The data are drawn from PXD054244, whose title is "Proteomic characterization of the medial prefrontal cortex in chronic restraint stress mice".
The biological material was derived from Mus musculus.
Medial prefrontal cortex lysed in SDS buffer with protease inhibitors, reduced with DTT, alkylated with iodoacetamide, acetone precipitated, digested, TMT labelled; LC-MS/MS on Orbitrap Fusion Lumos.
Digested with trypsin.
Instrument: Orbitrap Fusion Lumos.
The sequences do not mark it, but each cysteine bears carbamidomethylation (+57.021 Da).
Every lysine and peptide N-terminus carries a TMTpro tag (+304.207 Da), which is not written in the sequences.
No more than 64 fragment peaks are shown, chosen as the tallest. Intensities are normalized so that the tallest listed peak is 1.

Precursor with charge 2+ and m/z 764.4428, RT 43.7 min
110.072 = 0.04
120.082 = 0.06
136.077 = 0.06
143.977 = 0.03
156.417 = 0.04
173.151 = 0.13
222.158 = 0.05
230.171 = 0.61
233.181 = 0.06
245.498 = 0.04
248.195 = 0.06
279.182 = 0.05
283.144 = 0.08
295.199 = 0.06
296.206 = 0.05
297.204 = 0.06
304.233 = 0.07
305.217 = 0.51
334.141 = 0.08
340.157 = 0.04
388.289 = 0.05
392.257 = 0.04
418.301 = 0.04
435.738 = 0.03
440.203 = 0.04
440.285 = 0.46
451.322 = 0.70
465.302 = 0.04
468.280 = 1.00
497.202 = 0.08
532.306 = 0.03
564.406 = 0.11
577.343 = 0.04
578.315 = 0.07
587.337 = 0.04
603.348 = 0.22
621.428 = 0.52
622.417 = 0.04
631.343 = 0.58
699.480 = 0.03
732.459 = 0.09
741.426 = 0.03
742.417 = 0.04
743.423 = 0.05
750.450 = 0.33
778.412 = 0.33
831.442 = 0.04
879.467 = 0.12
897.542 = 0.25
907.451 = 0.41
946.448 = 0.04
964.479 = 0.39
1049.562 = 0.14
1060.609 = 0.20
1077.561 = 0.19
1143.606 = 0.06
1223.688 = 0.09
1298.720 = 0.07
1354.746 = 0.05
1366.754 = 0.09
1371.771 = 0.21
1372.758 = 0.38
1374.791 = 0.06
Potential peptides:
1) YYFEGIK [confident]
Mods: only the fixed ones
Elemental formula: C62[13C]14H112N10[15N]4O18
Explained intensity: 65%
Backbone bonds with an ion: 6 of 6
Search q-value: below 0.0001
Neutral mass: 1526.871 Da
Peak identities: F immonium 120.082, Y immonium 136.077, intact tag 305.217, int FEG 334.141, a1 440.285, y1 451.322, b1 468.280, int YFEG 497.202, y2 564.406, a2 603.348, y3 621.428, b2 631.343, y4-H2O 732.459, b3 778.412, a4 879.467, y5 897.542, b4 907.451, b5 964.479, a6 1049.562, y6 1060.609, b6 1077.561